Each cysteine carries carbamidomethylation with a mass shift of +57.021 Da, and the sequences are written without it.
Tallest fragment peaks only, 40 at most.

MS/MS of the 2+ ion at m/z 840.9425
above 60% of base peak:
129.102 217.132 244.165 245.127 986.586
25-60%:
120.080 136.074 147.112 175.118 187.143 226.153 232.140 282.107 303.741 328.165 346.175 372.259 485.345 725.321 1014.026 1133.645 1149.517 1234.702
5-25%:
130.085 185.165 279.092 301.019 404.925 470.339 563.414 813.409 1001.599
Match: DSPFTFTATVEIKPK
Certainty: 0.99
Molecular formula: C78H121N17O24
Matched intensity: 50%
Backbone bonds with an ion: 7 of 14
Protein match: Trigger factor (tig, A0A0K2G6S9)
Position in protein: 104-118
Species: Nitrospira moscoviensis
Neutral mass: 1679.870 Da
Order not fixed by the main ion series: D1-F4, T7-E11
Peak identities: 120.08 is F immonium, 129.10 is y1-H2O, 130.09 is y1-NH3, 147.11 is y1, 226.15 is y2-H2O, 244.17 is y2, 282.11 is b3-H2O, 328.17 is internal-PFT-H2O, 346.18 is internal-PFT, 372.26 is y3, 485.35 is y4, 986.59 is y9, 1133.65 is y10, 1234.70 is y11

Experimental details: Biological source: Nitrospira moscoviensis. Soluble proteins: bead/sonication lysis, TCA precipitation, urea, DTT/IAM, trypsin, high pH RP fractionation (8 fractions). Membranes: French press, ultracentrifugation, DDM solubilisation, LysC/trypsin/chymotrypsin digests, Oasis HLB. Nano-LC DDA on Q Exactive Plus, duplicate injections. Conditions of this sample: run type: fraction series; strain: M-1; genome: NZ_CP011801.1; material: cells; medium: NOB mineral salts medium with nitrite; setting: membrane bioreactor, steady state; extract: soluble protein fraction, high pH reversed-phase fractionated; fraction: high pH fraction 6. Proteolytic enzyme: trypsin.